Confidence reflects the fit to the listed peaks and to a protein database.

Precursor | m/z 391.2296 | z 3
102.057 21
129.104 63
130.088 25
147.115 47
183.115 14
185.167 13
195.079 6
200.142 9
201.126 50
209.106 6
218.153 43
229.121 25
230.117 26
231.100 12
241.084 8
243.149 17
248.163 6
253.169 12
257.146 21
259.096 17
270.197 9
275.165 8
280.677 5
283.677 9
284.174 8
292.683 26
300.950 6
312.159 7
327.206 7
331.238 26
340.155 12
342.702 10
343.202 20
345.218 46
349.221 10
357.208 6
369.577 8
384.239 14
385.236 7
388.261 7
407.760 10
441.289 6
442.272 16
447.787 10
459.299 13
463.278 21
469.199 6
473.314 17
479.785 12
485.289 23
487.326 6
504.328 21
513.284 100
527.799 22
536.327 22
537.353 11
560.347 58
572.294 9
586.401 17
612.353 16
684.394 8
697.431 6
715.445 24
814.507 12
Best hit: VEEVELKPTK (secure, 99%)
Molecular formula: C52H90N12O18 | Explained intensity: 47% | Measured neutral mass: 1170.667 Da | Order not shown by the fragments: V1-E2
Fragment annotation: b9++ 513.284; y1-H2O 129.104; a2 201.126; y1 147.115; y3 345.218; b2 229.121; y1-NH3 130.088; y6 715.445; y9-H2O++ 527.799; Imm-E 102.057; y8-H2O++ 463.278; y4 473.314; y5 586.401; b3-H2O 340.155; y7 814.507; y7++ 407.760; y6-H2O++ 349.221; y3-H2O 327.206; y6-H2O 697.431; y2 248.163

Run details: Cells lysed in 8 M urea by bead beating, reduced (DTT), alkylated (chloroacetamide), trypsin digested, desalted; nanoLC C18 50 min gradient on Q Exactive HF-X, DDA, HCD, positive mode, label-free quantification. Recorded for this sample: material: bacterial cells; medium: meat simulation medium; time: exponential growth phase. Cleavage enzyme: trypsin. The fragmentation method was HCD, and the measurements were made on Q Exactive HF-X.